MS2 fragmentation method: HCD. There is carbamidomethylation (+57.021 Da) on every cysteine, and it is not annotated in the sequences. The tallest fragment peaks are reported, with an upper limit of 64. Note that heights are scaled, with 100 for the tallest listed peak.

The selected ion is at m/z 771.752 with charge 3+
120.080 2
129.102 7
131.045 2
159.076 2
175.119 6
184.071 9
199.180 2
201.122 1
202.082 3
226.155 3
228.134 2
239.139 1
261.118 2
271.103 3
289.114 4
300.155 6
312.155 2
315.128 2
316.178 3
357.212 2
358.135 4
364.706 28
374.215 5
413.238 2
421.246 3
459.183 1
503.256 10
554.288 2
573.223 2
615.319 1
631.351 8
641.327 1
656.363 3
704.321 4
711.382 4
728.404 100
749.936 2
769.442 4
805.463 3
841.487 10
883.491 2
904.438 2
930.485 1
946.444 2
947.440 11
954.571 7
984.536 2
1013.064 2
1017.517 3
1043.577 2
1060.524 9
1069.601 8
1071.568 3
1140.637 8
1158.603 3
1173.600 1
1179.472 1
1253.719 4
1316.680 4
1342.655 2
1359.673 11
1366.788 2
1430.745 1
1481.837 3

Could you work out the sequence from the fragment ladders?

From precursor m/z 771.752 and charge 3+, the neutral mass comes to 2312.234 Da.

y series | from C-terminus | start H2O + H+ (19.018):
y1 175.119: +156.101 = R
y3 374.215: +199.096 = possibly A + Q
y4 503.256: +129.041 = E
y5 631.351: +128.095 = K
y6 728.404: +97.053 = P
y7 841.487: +113.083 = L/I
y8 954.571: +113.084 = L/I
y9 1069.601: +115.030 = D
y10 1140.637: +71.036 = A
y11 1253.719: +113.082 = L/I
y12 1366.788: +113.069 = L/I
Interval from the last y ion to the full peptide (MH+): 946.45 = unidentified residues

b series, N-terminal residue first, counted from a proton (1.007):
b1 131.045: +130.038 = S with the terminal +43.01
b2 202.082: +71.037 = A
b3 289.114: +87.032 = S
b ion 704.321: +415.207 = unidentified residues
b ion 947.440: +243.119 = possibly D + K, or G + W, or R + S
b ion 1060.524: +113.084 = L/I
b ion 1173.600: +113.076 = L/I
b ion 1359.673: +186.073 = possibly W, or A + D, or E + G

So far the sequence reads (carb)-SAS{415.207}{243.119}LLADLLPKE{199.096}R, with masses in place of the unread parts. I and L are not distinguished.

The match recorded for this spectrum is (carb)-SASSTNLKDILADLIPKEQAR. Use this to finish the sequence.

415.207: STNL, 415.207 by calculation
243.119: KD, 243.122 by calculation
199.096: QA, 199.096 by calculation
The whole peptide comes to 2312.234 Da, against 2312.234 measured.

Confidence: firm
Fragment ions: y1 (175.119); y3 (374.215); y4 (503.256); y5 (631.351); y5^2 (316.178); y6 (728.404); y6^2 (364.706); y7 (841.487); y7^2 (421.246); y8 (954.571); y9 (1069.601); y10 (1140.637); y11 (1253.719); y12 (1366.788); y13 (1481.837); y14^2 (805.463); y18^2 (1013.064); b1 (131.045); b2 (202.082); b3 (289.114); b7 (704.321); b9 (947.440); b10 (1060.524); b11 (1173.600); b13 (1359.673); y6-17 (711.382); b2-18 (184.071); b3-18 (271.103); b4-18 (358.135); b5-18 (459.183); b6-18 (573.223); b13-17 (1342.655); a3 (261.118); internal-AS (159.076); internal-PK (226.155); internal-NL (228.134); internal-LAD (300.155); internal-LKD (357.212); internal-DILA (413.238); internal-PKEQA (554.288)